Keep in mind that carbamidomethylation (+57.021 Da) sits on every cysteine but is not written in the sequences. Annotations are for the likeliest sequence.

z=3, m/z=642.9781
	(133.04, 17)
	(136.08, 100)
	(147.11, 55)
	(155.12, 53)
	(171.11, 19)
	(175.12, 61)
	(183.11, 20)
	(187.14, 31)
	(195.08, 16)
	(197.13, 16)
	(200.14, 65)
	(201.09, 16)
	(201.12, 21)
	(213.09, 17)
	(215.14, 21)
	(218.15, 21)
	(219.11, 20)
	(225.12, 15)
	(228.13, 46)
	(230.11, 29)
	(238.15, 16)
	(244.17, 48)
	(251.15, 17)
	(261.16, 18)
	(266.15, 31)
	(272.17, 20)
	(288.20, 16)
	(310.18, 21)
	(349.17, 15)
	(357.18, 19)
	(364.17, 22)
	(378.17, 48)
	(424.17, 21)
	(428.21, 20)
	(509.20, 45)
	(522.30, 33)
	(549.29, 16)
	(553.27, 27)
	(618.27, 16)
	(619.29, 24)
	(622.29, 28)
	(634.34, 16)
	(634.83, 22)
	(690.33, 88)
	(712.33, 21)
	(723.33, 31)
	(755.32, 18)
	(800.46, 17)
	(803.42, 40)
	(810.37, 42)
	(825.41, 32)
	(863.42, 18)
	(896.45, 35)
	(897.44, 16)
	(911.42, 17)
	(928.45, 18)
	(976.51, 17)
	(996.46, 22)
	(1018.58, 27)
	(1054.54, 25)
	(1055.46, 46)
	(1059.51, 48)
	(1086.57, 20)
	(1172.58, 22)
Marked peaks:
| m/z | ion |
|---|---|
| 136.08 | immonium Y |
| 175.12 | y1 |
| 378.17 | b6++ |
| 424.17 | b3 |
| 618.27 | b5 |
| 712.33 | y6 |
| 755.32 | b6 |
| 825.41 | y7 |
| 896.45 | y8 |
| 1059.51 | y9 |
| 1172.58 | y10 |
Best match: [+26.0157]-HEMPPHIYAISESAYR 0.85
Modifications: an acetaldehyde adduct on the N-terminus | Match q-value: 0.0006 | Protein's organism: Mus musculus

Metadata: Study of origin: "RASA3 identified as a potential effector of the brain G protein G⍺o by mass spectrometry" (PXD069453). Sample from Mus musculus. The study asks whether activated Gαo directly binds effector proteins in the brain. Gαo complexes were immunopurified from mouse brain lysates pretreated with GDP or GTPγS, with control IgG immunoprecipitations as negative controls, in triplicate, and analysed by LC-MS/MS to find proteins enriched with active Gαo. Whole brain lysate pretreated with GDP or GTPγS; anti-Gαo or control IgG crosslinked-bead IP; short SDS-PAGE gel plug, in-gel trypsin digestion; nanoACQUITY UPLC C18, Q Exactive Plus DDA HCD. The sample: material: whole brain lysate immunoprecipitate; treatment: anti-Gαo IP, GTPγS; dose: 100 µM nucleotide; extract: gel plug in-gel tryptic digest. Protein cleavage by trypsin. MS instrument: Q Exactive Plus | fragmentation: HCD.